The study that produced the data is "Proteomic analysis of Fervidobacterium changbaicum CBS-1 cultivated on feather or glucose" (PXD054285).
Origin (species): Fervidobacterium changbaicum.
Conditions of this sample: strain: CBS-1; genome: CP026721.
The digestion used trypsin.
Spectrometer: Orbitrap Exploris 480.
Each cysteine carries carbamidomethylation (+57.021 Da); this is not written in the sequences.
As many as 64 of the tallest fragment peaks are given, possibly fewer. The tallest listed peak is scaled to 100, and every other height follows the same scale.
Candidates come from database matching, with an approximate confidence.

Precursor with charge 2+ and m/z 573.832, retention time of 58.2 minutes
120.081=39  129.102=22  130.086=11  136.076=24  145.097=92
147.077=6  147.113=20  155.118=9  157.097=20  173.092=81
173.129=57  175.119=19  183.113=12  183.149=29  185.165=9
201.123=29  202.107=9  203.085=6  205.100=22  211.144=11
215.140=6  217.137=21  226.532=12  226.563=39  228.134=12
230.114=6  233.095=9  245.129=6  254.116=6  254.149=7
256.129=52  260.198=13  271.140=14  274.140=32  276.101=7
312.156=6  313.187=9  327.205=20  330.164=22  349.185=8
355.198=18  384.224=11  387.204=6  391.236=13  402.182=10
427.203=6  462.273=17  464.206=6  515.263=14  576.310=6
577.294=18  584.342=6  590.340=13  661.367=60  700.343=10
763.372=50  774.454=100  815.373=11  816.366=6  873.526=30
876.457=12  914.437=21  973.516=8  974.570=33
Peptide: TATVLAQAMIK
Match confidence: very high
Also possible: none
Modified residues: none | Theoretical neutral mass: 1145.6478 Da | Matched intensity: 59% | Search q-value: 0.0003 | Organism: Fervidobacterium changbaicum | Measured neutral mass: 1145.649 Da | Termini: one end was not made by the enzyme
Explained peaks: y1 at 147.113, y2 at 260.198, y3 at 391.236, y4 at 462.273, y5 at 590.340, y6 at 661.367, y7 at 774.454, y8 at 873.526, y9 at 974.570, b2 at 173.092, b3 at 274.140, y1-H2O at 129.102, y1-NH3 at 130.086, b3-H2O at 256.129, b4-H2O at 355.198, a2 at 145.097, TV-CO internal at 173.129, TV-H2O internal at 183.113, TV internal at 201.123, AM internal at 203.085, MI-CO internal at 217.137, MI internal at 245.129, AQA internal at 271.140, LAQ internal at 313.187, LAQA internal at 384.224, AQAM internal at 402.182